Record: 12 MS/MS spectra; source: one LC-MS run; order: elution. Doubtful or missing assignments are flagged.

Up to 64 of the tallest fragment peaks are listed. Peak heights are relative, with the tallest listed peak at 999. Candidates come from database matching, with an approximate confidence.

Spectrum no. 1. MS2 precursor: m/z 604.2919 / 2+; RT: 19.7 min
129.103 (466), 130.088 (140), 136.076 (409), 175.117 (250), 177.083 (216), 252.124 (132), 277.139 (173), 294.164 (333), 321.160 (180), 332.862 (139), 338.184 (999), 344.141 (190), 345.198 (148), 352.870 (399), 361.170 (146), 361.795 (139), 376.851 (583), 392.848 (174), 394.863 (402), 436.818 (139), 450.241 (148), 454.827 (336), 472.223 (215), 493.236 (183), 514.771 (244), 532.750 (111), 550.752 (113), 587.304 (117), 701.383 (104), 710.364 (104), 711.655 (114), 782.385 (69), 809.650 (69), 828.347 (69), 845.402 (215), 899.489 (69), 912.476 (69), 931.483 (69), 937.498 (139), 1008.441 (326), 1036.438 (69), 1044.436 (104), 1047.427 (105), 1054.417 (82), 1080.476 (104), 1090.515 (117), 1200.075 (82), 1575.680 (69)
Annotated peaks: y_1 175.117, y_2 338.184, y_8 1008.441, y_2-NH3 321.160, y_7-NH3 828.347, b_3-H2O 345.198, immonium Y 136.076
Best match: KAYGTYADYR, probability 0.90
Modified residues: none
Formula: C55H78N14O17
Organism: Corynebacterium glutamicum

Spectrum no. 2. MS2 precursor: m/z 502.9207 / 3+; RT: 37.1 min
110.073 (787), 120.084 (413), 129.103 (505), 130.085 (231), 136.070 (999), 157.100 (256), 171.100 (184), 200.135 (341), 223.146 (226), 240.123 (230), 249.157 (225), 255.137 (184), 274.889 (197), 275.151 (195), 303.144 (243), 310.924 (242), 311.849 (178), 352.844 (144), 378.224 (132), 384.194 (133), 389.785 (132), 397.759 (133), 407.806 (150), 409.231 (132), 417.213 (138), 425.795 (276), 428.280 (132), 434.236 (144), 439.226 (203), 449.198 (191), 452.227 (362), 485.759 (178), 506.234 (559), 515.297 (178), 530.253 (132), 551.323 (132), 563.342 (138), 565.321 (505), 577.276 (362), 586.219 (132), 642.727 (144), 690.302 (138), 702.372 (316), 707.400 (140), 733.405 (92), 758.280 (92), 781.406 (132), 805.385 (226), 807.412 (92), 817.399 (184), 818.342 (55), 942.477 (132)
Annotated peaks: y_3 452.227, y_5 702.372, y_6 817.399, b_4 506.234, b_5 577.276, b_7 805.385, b_2-NH3 303.144, immonium H 110.073
Best match: RYADAIDHIYNR, probability 0.90
Modified residues: none
Formula: C66H99N21O20
Organism: Corynebacterium glutamicum

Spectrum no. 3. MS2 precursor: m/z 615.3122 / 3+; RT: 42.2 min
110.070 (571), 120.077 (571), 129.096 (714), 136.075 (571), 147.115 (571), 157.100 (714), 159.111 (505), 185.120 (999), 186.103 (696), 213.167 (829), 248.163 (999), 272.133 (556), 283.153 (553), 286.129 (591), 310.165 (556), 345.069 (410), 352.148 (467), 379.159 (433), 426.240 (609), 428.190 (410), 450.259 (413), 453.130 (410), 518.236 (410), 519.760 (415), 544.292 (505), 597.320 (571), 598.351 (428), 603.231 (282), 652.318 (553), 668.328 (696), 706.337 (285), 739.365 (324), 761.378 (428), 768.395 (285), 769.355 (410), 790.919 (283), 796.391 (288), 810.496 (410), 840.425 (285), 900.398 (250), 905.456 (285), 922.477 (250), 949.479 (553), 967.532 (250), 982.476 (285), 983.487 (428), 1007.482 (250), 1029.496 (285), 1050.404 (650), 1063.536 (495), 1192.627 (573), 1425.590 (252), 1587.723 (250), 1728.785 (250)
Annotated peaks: y_1 147.115, y_2 248.163, y_4 450.259, y_6 668.328, y_7 796.391, y_9 982.476, y_11 1192.627, b_2 157.100, b_7 652.318, b_10 949.479, b_15-H2O^2 739.365, b_17-H2O^2 840.425, immonium H 110.070
Best match: VGVGSDHPISVQSMTTTK, probability 0.99
Modified residues: none
Formula: C77H130N22O28S
Organism: Corynebacterium glutamicum

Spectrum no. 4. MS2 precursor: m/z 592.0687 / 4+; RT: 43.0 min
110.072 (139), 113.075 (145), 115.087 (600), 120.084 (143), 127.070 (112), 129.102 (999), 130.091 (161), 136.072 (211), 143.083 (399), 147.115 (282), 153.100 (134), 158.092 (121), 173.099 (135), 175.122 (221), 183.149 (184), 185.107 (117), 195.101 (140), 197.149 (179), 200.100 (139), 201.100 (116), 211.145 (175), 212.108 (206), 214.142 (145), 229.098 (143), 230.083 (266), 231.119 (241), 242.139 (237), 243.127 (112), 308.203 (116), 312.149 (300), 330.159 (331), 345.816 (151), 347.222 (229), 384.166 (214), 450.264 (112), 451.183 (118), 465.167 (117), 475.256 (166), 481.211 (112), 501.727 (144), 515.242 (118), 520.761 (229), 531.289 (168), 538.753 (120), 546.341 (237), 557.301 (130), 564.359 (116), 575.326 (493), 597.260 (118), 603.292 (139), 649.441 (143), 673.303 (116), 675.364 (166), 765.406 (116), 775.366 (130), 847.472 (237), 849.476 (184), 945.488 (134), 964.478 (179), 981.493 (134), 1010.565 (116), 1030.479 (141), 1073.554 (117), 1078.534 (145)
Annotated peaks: y_1 147.115, y_5 575.326, y_8 847.472, y_10^2 531.289, y_19^3 675.364, y_22^3 765.406, b_2 143.083, y_1-H2O 129.102, y_5-H2O 557.301, a_2 115.087
Best match: AAAQPPLKQLGDNDVSGKPMTVK, probability 0.90
Modified residues: none
Formula: C102H173N29O33S
Organism: Corynebacterium glutamicum

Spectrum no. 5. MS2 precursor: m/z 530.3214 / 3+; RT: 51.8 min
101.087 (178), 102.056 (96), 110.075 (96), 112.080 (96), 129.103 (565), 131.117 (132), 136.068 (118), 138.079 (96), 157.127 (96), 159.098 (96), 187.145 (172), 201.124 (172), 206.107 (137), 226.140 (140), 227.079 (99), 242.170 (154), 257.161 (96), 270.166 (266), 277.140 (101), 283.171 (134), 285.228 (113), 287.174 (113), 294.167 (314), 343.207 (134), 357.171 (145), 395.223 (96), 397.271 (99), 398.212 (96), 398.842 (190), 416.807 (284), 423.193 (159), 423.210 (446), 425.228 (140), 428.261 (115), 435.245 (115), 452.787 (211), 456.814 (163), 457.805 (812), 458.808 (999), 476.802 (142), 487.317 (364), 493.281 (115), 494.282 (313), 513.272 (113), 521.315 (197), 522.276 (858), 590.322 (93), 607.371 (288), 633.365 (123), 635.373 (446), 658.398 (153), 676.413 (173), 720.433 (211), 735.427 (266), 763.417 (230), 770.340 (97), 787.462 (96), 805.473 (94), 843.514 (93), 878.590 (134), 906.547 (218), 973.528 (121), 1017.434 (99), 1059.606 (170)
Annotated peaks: b_2 294.167, b_3 423.210, b_4 522.276, b_5 635.373, b_6 763.417, y_1-H2O 129.103, b_2-NH3 277.140, b_8-H2O 973.528, a_4 494.282, a_5 607.371, a_6 735.427, immonium E 102.056
Best match: RHEVLQLDLLKPK, probability 0.90
Modified residues: none
Formula: C72H125N21O19
Organism: Corynebacterium glutamicum

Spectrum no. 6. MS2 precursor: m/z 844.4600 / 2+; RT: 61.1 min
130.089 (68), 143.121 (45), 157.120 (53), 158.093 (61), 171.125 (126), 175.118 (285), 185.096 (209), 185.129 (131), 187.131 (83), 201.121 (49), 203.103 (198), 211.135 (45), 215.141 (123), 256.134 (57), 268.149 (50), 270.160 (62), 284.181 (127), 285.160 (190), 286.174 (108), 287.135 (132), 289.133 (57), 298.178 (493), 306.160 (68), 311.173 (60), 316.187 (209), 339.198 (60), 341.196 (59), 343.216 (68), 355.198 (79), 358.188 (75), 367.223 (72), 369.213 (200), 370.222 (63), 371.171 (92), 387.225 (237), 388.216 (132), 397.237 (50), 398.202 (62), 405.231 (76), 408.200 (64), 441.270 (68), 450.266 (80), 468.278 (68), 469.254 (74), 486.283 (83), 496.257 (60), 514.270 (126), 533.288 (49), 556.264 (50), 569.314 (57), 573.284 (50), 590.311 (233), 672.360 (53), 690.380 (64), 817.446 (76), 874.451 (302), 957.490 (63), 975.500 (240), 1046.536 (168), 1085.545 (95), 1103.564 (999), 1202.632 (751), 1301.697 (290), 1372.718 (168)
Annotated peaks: y_1 175.118, y_2 306.160, y_3 405.231, y_4 533.288, y_5 590.311, y_7 817.446, y_8 874.451, y_9 975.500, y_10 1046.536, y_11 1103.564, y_12 1202.632, y_13 1301.697, y_14 1372.718, b_2 203.103, b_3 316.187, b_4 387.225, b_5 486.283, y_1-NH3 158.093, y_2-NH3 289.133, y_5-NH3 573.284, y_6-NH3 672.360, y_9-H2O 957.490, y_11-H2O 1085.545, b_3-H2O 298.178, b_4-H2O 369.213, b_5-H2O 468.278, int. IA 185.129, int. TI 215.141, int. TIA 286.174, int. TGQ 287.135
Best match: TTIAVVGATGQVGQVMR, probability 0.99
Modified residues: none
Formula: C71H126N22O23S
Organism: Corynebacterium glutamicum

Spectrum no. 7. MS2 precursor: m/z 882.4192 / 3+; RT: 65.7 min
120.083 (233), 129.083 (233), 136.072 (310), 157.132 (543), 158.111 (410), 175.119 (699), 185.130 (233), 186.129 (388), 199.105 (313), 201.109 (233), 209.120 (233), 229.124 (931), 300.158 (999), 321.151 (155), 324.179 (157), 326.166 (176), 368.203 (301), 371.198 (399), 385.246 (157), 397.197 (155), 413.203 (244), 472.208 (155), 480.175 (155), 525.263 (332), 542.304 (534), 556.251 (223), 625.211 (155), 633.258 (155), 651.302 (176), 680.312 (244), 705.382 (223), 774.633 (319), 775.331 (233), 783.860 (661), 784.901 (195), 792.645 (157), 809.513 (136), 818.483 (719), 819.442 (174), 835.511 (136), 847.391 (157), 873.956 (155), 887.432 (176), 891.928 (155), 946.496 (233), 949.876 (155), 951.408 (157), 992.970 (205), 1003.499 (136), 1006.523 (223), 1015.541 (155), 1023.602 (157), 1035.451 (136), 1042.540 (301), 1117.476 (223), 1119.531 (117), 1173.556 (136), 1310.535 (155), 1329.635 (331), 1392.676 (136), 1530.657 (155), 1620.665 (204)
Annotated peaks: y_1 175.119, y_6 542.304, y_17^2 891.928, y_22^2 1173.556, b_2 185.130, b_3 300.158, a_2 157.132
Best match: AIDLAYTDTDGYGERADLYPAGAAR, probability 0.60

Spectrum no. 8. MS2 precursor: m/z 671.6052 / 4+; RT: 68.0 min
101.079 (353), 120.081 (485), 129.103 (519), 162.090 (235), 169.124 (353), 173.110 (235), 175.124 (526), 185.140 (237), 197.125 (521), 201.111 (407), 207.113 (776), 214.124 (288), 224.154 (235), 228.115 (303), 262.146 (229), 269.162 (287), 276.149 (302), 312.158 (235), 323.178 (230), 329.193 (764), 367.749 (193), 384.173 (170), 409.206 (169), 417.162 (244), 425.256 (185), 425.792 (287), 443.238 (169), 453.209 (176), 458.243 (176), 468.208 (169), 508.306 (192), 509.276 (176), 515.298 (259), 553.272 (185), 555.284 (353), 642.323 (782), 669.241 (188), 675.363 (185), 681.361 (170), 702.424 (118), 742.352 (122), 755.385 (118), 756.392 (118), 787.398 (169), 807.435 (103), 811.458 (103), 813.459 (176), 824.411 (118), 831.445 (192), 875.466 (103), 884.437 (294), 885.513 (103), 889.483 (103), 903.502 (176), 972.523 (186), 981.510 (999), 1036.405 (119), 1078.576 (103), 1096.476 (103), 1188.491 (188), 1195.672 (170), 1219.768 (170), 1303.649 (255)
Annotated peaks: y_3 329.193, y_4 458.243, y_5 555.284, y_6 642.323, y_8 884.437, y_9 981.510, b_19^3 681.361, a_2 207.113, immonium F 120.081
Best match: SFQLVNALKNTGSVKDPEISPEGPR, probability 0.90
Modified residues: none
Formula: C117H191N33O39
Organism: Corynebacterium glutamicum

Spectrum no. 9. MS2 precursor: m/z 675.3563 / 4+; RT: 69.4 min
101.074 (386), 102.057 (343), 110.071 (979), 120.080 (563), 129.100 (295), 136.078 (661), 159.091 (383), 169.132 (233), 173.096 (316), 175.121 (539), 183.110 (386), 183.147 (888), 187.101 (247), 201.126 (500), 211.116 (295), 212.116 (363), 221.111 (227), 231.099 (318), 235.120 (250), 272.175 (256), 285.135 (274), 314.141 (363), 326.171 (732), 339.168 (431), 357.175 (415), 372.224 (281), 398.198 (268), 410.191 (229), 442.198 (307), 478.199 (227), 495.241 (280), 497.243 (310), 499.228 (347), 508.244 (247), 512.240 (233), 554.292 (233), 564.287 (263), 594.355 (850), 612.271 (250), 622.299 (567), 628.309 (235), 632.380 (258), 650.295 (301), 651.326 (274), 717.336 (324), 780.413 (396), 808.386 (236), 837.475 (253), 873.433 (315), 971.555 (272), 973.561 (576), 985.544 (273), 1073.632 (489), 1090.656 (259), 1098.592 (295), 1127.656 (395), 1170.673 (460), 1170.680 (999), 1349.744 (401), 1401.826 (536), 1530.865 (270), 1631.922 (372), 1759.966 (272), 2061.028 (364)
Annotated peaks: y_1 175.121, y_9 1090.656, y_10^2 594.355, y_12 1401.826, y_13 1530.865, y_14 1631.922, y_16 1759.966, b_3 357.175, y_9-NH3 1073.632, y_10-NH3 1170.673, b_3-H2O 339.168, b_5-NH3 508.244, a_1 102.057, a_2 201.126, int. PLD 326.171, immonium H 110.071
Best match: EVQAPLDGEGATETLPPRELLGHIR, probability 0.90
Modified residues: none
Formula: C117H192N34O39
Organism: Corynebacterium glutamicum

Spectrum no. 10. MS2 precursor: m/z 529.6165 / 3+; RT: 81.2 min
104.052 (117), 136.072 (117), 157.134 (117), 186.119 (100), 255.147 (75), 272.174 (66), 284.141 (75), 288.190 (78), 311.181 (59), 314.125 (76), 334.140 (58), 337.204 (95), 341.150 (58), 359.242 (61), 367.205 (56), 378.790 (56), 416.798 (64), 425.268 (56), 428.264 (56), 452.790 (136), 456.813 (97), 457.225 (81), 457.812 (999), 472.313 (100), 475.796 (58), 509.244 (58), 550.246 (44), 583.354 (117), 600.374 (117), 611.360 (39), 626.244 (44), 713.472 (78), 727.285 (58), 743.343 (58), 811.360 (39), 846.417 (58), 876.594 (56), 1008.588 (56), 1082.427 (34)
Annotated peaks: y_3 359.242, y_6 713.472, b_5 509.244, b_7 743.343, y_5-NH3 583.354, a_3 255.147, immonium M 104.052
Best match: APNEPAYMLQLLAR, probability 0.90
Modified residues: none
Formula: C71H115N19O20S
Organism: Corynebacterium glutamicum

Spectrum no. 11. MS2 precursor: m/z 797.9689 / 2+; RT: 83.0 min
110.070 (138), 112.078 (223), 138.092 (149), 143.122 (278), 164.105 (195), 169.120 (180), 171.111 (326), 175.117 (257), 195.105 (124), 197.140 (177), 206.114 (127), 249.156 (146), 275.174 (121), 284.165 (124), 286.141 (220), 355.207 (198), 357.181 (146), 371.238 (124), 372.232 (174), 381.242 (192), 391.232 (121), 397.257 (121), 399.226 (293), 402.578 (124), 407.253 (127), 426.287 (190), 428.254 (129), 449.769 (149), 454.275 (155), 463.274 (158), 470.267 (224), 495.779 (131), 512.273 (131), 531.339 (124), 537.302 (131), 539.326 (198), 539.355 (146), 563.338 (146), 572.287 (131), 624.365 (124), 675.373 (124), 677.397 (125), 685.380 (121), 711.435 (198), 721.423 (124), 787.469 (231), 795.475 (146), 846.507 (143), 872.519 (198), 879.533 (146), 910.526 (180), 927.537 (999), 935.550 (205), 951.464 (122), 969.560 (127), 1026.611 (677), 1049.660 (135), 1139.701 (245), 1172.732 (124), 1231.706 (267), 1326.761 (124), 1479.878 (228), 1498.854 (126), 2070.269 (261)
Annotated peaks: y_1 175.117, y_8 927.537, y_9 1026.611, y_10 1139.701, b_2 171.111, y_8-NH3 910.526, b_9-H2O 846.507
Best match: AVVGEIVPVSAIVWR, probability 0.90
Modified residues: none
Formula: C75H123N19O19
Organism: Corynebacterium glutamicum

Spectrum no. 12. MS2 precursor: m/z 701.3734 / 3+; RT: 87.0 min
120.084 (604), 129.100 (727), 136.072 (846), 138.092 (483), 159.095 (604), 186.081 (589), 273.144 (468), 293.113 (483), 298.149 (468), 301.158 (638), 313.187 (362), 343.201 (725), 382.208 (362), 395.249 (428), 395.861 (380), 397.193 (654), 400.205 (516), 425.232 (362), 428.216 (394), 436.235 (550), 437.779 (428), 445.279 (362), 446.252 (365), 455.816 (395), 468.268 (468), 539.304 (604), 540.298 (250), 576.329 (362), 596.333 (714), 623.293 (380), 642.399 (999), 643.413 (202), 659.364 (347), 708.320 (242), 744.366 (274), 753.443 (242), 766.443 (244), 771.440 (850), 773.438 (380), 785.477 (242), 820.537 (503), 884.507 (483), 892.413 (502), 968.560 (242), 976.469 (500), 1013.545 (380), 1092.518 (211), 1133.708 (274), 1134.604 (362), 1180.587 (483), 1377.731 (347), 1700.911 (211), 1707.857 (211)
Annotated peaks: y_3 343.201, y_6 642.399, y_7 771.440, y_8 884.507, y_10 1134.604, y_13 1377.731, b_7 596.333, y_6-NH3^2 313.187, immonium Y 136.072
Best match: GGAVTLPEATASYLESVLPAR, probability 0.90
Modified residues: none
Formula: C93H152N24O31
Organism: Corynebacterium glutamicum

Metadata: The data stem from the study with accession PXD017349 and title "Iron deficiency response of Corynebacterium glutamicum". This sample is of Corynebacterium glutamicum ATCC 13032 origin. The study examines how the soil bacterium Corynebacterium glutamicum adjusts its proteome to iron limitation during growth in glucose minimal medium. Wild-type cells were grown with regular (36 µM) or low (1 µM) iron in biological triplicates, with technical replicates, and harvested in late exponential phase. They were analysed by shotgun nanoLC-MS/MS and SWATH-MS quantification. Experimental condition: strain: ATCC 13032; genotype: wild type; material: cells; medium: glucose minimal medium; time: late exponential phase; treatment: regular iron; dose: 36 µM iron. Cleaved with trypsin. What were the spectra measured on? TripleTOF 6600.